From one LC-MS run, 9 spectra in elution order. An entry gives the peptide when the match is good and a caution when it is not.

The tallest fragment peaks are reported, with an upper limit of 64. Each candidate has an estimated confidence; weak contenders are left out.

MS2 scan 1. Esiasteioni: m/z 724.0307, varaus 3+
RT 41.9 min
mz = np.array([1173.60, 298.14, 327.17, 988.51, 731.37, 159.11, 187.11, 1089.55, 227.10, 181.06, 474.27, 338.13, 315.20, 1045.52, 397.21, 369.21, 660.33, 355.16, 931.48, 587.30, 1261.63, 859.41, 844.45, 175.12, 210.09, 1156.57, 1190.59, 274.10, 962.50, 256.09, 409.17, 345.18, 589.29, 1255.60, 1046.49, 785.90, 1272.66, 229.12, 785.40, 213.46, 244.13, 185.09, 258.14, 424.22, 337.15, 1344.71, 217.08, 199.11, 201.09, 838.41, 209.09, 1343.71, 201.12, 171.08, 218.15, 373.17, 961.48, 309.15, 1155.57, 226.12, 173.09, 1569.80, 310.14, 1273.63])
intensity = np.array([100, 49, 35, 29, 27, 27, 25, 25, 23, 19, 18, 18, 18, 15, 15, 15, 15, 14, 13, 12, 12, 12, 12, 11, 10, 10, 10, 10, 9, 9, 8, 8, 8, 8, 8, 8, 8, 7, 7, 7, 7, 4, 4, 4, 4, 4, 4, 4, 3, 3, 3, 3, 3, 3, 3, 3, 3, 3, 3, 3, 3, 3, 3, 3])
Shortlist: unknown

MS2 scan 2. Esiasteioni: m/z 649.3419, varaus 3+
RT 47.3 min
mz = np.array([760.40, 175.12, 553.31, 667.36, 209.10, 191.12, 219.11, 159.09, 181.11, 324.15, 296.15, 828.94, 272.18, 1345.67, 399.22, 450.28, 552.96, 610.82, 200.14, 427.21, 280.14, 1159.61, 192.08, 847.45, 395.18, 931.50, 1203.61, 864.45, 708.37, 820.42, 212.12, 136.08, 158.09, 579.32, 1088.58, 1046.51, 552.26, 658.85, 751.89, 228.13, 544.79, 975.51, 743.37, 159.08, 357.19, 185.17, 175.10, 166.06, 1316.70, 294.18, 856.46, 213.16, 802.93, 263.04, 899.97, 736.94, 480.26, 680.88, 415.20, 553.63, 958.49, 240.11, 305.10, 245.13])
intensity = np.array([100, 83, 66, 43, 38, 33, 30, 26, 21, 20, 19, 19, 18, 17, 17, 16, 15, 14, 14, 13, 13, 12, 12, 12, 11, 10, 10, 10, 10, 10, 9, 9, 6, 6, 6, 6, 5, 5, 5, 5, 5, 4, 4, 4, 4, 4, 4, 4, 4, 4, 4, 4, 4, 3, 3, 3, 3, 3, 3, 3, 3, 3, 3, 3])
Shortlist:
1) FAAHWLDVQR[+14.0157]EEFKR [0.65]
2) FAAHWLDVQRE[+14.0157]EFKR [0.10]
These differ only in where the modification sits.
Peaks accounted for (first sequence):
158.09,y1-17
159.09,Imm-W
175.12,y1
181.11,int(AH-28)
191.12,a2
200.14,int(VQ-28)
209.10,int(AH)
219.11,b2
228.13,int(VQ)
280.14,int(AAH)
296.15,int(HW-28)
324.15,int(HW)
395.18,int(AHW)
399.22,a4
415.20,int(WLD)
427.21,b4
450.28,y3
544.79,y8-17^2
552.26,int(HWLD)
552.96,y12^3
553.31,y8^2
579.32,y4
610.82,y9^2
658.85,y10-17^2
667.36,y10^2
708.37,y5
751.89,y11-17^2
760.40,y11^2
820.42,y12-17^2
828.94,y12^2
864.45,y13^2
899.97,y14^2
1088.58,y8-17
1203.61,y9-17
1316.70,y10-17

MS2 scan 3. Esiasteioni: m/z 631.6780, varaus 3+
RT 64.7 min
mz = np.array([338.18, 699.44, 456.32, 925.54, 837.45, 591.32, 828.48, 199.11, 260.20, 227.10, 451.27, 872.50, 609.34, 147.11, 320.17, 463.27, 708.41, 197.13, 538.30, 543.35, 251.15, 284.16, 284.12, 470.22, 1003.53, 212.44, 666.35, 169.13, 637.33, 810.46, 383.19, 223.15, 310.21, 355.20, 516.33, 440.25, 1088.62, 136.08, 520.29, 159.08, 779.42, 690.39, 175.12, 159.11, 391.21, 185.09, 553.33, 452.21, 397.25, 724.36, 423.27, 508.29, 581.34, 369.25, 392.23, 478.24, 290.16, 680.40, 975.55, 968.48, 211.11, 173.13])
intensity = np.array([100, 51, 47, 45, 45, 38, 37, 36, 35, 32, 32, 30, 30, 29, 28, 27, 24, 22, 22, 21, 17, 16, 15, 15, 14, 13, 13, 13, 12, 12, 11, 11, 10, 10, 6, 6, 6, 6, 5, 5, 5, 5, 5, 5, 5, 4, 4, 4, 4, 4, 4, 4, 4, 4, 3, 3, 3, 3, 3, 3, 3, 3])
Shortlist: none found

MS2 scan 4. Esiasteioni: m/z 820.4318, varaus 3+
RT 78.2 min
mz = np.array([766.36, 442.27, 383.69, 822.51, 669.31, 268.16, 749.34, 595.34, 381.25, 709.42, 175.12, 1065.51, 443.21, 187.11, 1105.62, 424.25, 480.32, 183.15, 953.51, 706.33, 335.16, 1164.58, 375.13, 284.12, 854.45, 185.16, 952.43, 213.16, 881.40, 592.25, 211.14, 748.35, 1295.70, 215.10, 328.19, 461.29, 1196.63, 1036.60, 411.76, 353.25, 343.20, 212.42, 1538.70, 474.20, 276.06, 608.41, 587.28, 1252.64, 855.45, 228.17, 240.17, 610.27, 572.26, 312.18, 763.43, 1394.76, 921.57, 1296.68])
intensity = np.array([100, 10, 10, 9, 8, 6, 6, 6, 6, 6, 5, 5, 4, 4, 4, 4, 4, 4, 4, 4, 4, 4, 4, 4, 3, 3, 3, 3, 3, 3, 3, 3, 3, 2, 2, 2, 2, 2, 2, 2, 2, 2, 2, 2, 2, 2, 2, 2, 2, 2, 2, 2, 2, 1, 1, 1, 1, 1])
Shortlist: unknown

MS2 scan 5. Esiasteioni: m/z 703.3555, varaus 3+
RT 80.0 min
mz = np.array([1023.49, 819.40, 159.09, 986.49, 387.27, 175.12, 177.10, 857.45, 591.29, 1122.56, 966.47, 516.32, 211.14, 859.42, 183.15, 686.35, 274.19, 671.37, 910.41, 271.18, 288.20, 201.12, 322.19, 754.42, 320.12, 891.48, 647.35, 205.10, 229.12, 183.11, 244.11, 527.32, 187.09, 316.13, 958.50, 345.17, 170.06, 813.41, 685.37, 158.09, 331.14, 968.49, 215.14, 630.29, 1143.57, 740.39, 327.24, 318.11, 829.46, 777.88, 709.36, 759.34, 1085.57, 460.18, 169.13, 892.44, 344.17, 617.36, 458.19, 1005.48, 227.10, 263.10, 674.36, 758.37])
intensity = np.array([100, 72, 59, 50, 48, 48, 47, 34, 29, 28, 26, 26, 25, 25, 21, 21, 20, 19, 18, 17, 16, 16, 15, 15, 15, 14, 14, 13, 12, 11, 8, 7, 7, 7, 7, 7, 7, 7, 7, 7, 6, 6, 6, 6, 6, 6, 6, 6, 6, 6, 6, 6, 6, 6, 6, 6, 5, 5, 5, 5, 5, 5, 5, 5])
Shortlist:
1) KAVE[+14.0157]TAGWEVGFDGMEVRL [0.75]
2) K[+14.0157]AVETAGWEVGFDGMEVRL [0.10]
These differ only in where the modification sits.
Peaks accounted for (first sequence):
159.09,Imm-W
177.10,int(GF-28)
183.11,b2-17
201.12,int(EV-28)
205.10,int(GF)
229.12,int(EV)
244.11,int(GW)
263.10,int(FD)
271.18,y2-17
288.20,y2
316.13,int(WE)
318.11,int(GME)
320.12,int(GFD)
387.27,y3
516.32,y4
647.35,y5
671.37,b7
819.40,y7
829.46,a8
857.45,b8
958.50,a9
966.47,y8
968.49,b9-18
986.49,b9
1005.48,y9-18
1023.49,y9
1085.57,b10
1122.56,y10

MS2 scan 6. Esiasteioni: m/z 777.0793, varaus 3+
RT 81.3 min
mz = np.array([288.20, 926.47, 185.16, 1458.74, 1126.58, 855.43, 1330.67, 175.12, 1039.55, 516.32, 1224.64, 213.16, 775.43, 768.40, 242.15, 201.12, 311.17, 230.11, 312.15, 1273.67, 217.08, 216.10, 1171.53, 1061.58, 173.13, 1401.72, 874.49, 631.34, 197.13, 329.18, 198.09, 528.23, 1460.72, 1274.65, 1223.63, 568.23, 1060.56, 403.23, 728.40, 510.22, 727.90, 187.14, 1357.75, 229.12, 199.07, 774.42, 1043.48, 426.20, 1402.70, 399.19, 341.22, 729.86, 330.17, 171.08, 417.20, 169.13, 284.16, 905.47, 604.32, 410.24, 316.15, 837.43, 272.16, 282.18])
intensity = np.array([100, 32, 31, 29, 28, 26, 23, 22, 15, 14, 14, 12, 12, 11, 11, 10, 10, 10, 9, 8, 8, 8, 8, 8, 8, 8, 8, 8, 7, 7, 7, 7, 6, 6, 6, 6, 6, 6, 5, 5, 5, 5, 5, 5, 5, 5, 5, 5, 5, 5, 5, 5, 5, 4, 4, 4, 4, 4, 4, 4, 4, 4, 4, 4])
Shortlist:
1) VLQSLDTLGAGFSLASHDLDIR as its M+1 isotope [0.99]
Mods: none
Order not fixed by the main ion series: V1-L2, S4-L8, G11-F12
Peaks accounted for:
173.13,int(SL-28)
175.12,y1
185.16,a2
198.09,int(QS-18)
199.07,int(DT-18)
201.12,int(SL)
213.16,b2
216.10,int(QS)
217.08,int(DT)
229.12,int(LD)
242.15,int(LQ)
272.16,int(TLG)
288.20,y2
311.17,int(LQS-18)
312.15,int(LDT-18)
316.15,int(SLD)
329.18,int(LQS)
330.17,int(LDT)
341.22,b3
403.23,y3
410.24,b4-18
417.20,int(SLDT)
516.32,y4
631.34,y5
729.86,y14^2
768.40,y6
837.43,y7-18
855.43,y7
926.47,y8
1039.55,y9
1126.58,y10
1330.67,y12
1401.72,y13
1458.74,y14

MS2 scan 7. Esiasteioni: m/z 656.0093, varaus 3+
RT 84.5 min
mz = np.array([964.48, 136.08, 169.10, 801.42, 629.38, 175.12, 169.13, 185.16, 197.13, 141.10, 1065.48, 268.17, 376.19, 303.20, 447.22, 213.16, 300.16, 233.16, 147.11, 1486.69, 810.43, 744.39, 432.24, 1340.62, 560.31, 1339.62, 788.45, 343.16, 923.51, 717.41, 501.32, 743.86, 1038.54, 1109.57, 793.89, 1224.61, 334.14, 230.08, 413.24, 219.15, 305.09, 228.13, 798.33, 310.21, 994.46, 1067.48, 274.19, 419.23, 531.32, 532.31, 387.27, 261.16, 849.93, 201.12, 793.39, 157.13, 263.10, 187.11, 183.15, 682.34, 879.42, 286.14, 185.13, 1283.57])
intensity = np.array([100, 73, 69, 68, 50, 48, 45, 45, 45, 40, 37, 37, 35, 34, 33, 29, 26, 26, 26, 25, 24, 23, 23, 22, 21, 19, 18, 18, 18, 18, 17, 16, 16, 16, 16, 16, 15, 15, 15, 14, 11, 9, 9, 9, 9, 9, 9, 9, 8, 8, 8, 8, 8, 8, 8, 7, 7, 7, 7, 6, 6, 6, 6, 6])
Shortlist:
1) APVIVFDDADIASVVEGVK + a sodium ion in place of a proton (+21.982 Da) (site open) [0.90]
Peaks accounted for:
141.10,a2
147.11,y1
169.10,b2
268.17,b3
286.14,int(VEG)
303.20,y3
310.21,int(PVI)
432.24,y4
531.32,y5
717.41,y7
743.86,y14^2
788.45,y8
793.39,y15^2
849.93,y16^2
1038.54,y10
1065.48,b10
1109.57,y11
1224.61,y12
1339.62,y13
1340.62,y13 iso1
1486.69,y14

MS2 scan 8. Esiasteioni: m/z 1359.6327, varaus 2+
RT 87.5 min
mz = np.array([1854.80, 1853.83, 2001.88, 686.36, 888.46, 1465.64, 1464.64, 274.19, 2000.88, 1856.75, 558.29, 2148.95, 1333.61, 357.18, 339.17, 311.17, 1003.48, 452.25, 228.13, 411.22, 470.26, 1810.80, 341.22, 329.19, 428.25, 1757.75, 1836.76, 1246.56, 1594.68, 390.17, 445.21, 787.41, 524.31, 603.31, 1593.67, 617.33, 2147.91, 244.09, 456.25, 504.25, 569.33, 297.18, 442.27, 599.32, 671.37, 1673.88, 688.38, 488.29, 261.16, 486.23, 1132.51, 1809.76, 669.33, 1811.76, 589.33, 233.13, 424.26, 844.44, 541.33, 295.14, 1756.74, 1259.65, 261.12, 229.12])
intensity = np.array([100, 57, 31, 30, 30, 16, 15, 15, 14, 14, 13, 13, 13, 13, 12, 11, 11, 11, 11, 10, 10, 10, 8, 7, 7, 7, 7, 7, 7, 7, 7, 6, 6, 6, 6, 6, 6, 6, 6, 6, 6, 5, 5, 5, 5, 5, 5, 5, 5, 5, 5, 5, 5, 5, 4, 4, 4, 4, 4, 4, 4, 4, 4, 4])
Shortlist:
1) VEGGLLFFPFDM[+15.9949]TNEDTTPWEVR as its M+2 isotope [0.90]
Mods: oxidation on M12
Order not fixed by the main ion series: V1-E2, G3-L5, F10-T13, P19-E21, V22-R23
Peaks accounted for:
228.13,int(GGL)
229.12,b2
244.09,int(EGG)
274.19,y2
341.22,int(GGLL)
357.18,int(EGGL)
428.25,a5
456.25,b5
486.23,int(TTPW)
541.33,a6
569.33,b6
669.33,y5-17
686.36,y5
787.41,y6
888.46,y7
1003.48,y8
1132.51,y9
1246.56,y10
1756.74,y14
1757.75,y14 iso1
1810.80,b16-18
1811.76,b16-17
1836.76,y15-17
1853.83,y15
2000.88,y16
2001.88,y16 iso1
2147.91,y17

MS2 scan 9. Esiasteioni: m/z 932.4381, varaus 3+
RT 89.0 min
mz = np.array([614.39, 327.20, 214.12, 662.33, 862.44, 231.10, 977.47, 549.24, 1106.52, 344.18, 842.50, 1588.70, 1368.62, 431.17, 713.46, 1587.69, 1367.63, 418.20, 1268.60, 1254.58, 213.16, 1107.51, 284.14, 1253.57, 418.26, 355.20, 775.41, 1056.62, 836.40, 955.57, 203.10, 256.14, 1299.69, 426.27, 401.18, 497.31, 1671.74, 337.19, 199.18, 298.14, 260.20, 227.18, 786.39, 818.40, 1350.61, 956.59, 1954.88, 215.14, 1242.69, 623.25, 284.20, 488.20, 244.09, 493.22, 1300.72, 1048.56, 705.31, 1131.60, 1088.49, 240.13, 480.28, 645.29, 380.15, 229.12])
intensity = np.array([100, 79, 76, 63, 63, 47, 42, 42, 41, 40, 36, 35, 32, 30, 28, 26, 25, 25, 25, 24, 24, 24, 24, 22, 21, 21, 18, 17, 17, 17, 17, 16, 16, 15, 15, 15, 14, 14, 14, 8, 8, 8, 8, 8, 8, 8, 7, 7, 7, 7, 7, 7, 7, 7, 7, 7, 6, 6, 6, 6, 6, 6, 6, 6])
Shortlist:
1) NVLVAFM[+15.9949]PWMGYNFEDSILMNER as its M+3 isotope [0.50]
2) NVLVAFMPWM[+15.9949]GYNFEDSILMNER as its M+3 isotope [0.35]
3) NVLVAFMPW[+15.9949]MGYNFEDSILMNER as its M+3 isotope [0.10]
These differ only in where the modification sits.
Peaks accounted for (first sequence):
199.18,int(IL-28)
213.16,int(VL)
214.12,b2
227.18,int(IL)
244.09,int(NE)
256.14,int(PW-28)
284.14,int(PW)
284.20,int(LVA)
327.20,b3
401.18,y3-17
418.20,y3
426.27,b4
431.17,int(M[+15.9949]PW)
480.28,b5-17
497.31,b5
549.24,y4
645.29,y5-17
662.33,y5
775.41,y6
862.44,y7
977.47,y8
1088.49,y9-18
1106.52,y9
1253.57,y10
1254.58,y10 iso1
1350.61,y11-17
1367.63,y11
1587.69,y13
1588.70,y13 iso1

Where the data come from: The origin of the sample is Hyphomicrobium sp. MC8b. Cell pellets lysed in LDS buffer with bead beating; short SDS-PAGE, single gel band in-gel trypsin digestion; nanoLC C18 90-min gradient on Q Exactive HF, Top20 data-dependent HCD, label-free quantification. Experimental condition: strain: MC8b; material: cells; medium: mineral minimal medium; time: exponential phase; genome: PRJEB40967. Enzyme: trypsin. The mass spectrometer used for acquisition was Q Exactive HF.